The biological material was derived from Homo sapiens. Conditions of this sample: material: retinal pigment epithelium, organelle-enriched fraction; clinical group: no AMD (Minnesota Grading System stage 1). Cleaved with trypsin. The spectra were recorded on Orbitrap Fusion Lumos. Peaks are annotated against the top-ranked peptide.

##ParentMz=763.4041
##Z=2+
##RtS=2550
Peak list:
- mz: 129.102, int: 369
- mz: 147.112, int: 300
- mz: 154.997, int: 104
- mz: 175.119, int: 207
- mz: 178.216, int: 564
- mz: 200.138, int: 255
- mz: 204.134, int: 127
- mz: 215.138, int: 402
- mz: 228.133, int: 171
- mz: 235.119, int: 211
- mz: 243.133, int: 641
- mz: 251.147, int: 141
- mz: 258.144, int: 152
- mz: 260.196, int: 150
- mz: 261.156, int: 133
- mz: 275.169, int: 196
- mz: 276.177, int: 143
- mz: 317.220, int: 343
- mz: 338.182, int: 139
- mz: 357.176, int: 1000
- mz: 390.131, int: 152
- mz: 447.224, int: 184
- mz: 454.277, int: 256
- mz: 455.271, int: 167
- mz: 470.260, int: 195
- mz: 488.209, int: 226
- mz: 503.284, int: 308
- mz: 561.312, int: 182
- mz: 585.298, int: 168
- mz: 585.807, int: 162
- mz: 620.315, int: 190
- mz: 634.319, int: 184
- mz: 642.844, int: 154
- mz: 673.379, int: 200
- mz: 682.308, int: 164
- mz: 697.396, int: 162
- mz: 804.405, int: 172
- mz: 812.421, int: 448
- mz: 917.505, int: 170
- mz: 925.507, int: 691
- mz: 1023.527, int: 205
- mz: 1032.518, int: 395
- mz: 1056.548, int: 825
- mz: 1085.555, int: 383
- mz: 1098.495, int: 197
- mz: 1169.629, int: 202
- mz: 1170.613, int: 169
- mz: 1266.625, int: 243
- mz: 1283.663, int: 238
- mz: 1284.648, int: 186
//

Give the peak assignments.
y1 +K (147.112), y2 +I (260.196), y4 +GH (454.277), y6 +KD (697.396), y7 +D (812.421), y8 +L (925.507), y9 +M (1056.548), y10 +L (1169.629), y11 +N (1283.663), b2 +LE (243.133), b3 +N (357.176), b4 +L (470.260), y1-H2O (129.102), a2 (215.138), int. NL-CO (200.138), int. NL (228.133), int. HI (251.147)

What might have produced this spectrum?
* LENLMLDKDGHIK (secure, 99%)

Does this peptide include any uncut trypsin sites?
1 missed: after K8.

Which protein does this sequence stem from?
RAC-beta serine/threonine-protein kinase (AKT2, P31751), residues 278 to 290 (other genes whose proteins hold it: 2).

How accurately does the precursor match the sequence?
The error is -2.2 ppm, given a calculated m/z of 763.4058.